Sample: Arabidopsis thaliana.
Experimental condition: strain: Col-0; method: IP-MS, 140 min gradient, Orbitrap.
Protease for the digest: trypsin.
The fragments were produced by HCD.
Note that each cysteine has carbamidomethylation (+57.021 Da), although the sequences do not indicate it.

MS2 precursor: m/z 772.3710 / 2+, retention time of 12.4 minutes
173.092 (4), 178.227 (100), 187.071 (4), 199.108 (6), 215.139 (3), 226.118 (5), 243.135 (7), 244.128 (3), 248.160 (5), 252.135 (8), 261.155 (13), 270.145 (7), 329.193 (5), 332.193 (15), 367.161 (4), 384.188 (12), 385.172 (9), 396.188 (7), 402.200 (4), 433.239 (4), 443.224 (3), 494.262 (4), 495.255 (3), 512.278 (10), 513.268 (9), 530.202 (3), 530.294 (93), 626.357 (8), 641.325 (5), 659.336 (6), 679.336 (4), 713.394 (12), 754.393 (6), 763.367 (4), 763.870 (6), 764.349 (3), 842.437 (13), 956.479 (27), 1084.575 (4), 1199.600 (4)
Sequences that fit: {"GEGTDKNESPTVGPR": 0.99}
Modifications: none
Calculated monoisotopic mass: 1542.7274 Da
Cleavages seen: 8 of 14
Protein: WD-40 repeat-containing protein MSI4 (MSI4, O22607)
Location: 271-285
Organism: Arabidopsis thaliana
Measured neutral mass: 1542.727 Da
Cleavage: one end was not made by the enzyme
Stretches of unproven order: G1-E2, G3-T4, P10-V12, G13-R15
Fragment ions: {"b2": 187.071, "y3": 329.193, "internal-GTDK": 402.200, "y5-NH3": 512.278, "y6": 626.357, "y13++": 679.336, "y7": 713.394, "prec-H2O++": 763.367, "prec-H2O++ 13C": 763.870, "y8": 842.437, "y9": 956.479, "y10": 1084.575, "y11": 1199.600}